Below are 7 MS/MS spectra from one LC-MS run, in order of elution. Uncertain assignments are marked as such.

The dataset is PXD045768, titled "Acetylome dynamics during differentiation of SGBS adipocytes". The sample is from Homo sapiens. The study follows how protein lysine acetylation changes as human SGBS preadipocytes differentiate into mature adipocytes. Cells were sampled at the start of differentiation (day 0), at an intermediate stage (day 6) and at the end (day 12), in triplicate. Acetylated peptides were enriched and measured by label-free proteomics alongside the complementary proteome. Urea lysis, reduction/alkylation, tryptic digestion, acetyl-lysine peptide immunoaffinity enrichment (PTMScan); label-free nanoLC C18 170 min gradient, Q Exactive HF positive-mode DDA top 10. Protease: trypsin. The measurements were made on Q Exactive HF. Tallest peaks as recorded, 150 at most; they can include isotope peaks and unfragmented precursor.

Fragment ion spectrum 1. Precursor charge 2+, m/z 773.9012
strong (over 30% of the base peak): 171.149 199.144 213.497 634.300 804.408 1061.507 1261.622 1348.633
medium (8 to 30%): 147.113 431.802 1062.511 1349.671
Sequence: VVSSIEQK[Acetyl]TEGAEK
Confidence: 90%
Runners-up: n/a
Modifications: acetylation on K8
Precursor mass error: -0.5 ppm
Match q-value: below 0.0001
Source protein: 14-3-3 protein zeta/delta (YWHAZ, P63104)
Residues: 61-74
Protein's organism: Homo sapiens
Explained peaks:
y1+ +K: 147.113
y6+: 634.300
y7+ +K[Acetyl]: 804.408
y9+ +EQ: 1061.507
y11+ +SI: 1261.622
b2+ +VV: 199.144
a2+: 171.149
y9+ M+1: 1062.511

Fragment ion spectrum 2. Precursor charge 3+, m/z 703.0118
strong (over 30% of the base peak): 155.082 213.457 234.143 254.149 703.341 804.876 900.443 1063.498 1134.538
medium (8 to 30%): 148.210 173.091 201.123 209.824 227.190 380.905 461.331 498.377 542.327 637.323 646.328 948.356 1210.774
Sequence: ATVVESSEK[Acetyl]AYSEAHEISK
Confidence: 90%
Runners-up: n/a
Modifications: acetylation on K9
Precursor mass error: +0.9 ppm
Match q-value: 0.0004
Source protein: 14-3-3 protein gamma (YWHAG, P61981)
Residues: 144-162
Protein's organism: Homo sapiens
Explained peaks:
y2+ +SK: 234.143
y8+: 900.443
y9+ +Y: 1063.498
y10+ +A: 1134.538
b2+ +AT: 173.091
b2-H2O+: 155.082
b3-H2O+: 254.149
int(TV): 201.123

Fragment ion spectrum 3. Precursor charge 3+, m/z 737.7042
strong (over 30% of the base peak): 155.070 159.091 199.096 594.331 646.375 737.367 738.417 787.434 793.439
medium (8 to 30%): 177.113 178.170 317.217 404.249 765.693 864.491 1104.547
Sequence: GIVDQSQQAYQEAFEISK[Acetyl]K
Confidence: 85%
Runners-up: anything else 15%
Modifications: acetylation on K18
Precursor mass error: +2.4 ppm
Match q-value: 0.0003
Source protein: 14-3-3 protein zeta/delta (YWHAZ, P63104)
Residues: 140-158
Protein's organism: Homo sapiens
Explained peaks:
y2+ +K[Acetyl]K: 317.217
y3+ +S: 404.249
y5+ +EI: 646.375
y6+ +F: 793.439
y9-NH3+: 1104.547

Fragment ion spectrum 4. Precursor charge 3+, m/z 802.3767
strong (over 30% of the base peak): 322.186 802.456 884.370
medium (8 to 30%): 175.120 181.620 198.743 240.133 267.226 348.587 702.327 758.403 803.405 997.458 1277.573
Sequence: EMYKTDLEK[Acetyl]DIISDTSGDFR
Confidence: 30%
Runners-up: EMYK[Acetyl]TDLEKDIISDTSGDFR 25%; anything else 45%
Explained peaks (top candidate):
y1+ +R: 175.120
y2+ +F: 322.186
y8+: 884.370
y9+ +I: 997.458
b10-H2O+: 1277.573

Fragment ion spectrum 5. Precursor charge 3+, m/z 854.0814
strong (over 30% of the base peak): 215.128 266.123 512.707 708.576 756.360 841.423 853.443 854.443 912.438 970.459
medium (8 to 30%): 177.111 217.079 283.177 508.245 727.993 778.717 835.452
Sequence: IK[Acetyl]WGDAGAEYVVESTGVFTTMEK
Confidence: 45%
Runners-up: [Acetyl]-IKWGDAGAEYVVESTGVFTTMEK 15%; anything else 40%
Explained peaks (top candidate):
y4+: 508.245
y6+ +FT: 756.360
y8+ +GV: 912.438
b8+: 841.423
b9+ +E: 970.459

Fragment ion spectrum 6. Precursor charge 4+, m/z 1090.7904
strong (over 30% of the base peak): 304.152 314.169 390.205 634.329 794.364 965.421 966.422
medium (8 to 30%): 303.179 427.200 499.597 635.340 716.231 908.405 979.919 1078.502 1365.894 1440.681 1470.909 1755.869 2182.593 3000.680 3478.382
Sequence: [Acetyl]-ALSMPLNGLKEEDKEPLIELFVK[Acetyl]AGSDGESIGNC[Carbamidomethyl]PFSQR
Confidence: 20%
Runners-up: [Acetyl]-ALSMPLNGLKEEDK[Acetyl]EPLIELFVKAGSDGESIGNC[Carbamidomethyl]PFSQR 20%; [Acetyl]-ALSMPLNGLK[Acetyl]EEDKEPLIELFVKAGSDGESIGNC[Carbamidomethyl]PFSQR 10%; anything else 50%
Explained peaks (top candidate):
y2+ +QR: 303.179
y3+ +S: 390.205
y5+ +PF: 634.329
y6+ +C[Carbamidomethyl]: 794.364
y7+ +N: 908.405
y8+ +G: 965.421
y9+ +I: 1078.502
b3+ +[Acetyl]-ALS: 314.169
b13+: 1440.681
b4-H2O+: 427.200
y8+ M+1: 966.422

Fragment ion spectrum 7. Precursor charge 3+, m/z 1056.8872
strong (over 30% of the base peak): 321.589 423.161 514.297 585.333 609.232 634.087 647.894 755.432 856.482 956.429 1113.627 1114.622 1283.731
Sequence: [Acetyl]-GDHAWSFLKDFLAGGVAAAVSK[Acetyl]TAVAPIER
Confidence: 85%
Runners-up: anything else 15%
Modifications: acetylation on the N-terminus and acetylation on K22
Precursor mass error: -0.2 ppm
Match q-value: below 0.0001
Source protein: ADP/ATP translocase 1 (SLC25A4, P12235)
Residues: 2-31
Protein's organism: Homo sapiens
Explained peaks:
y4+: 514.297
y5+ +A: 585.333
y7+ +AV: 755.432
y8+ +T: 856.482
y10+ +SK[Acetyl]: 1113.627
y12+ +AV: 1283.731
b4+: 423.161
b5+ +W: 609.232
b8+ +SFL: 956.429
y10+ M+1: 1114.622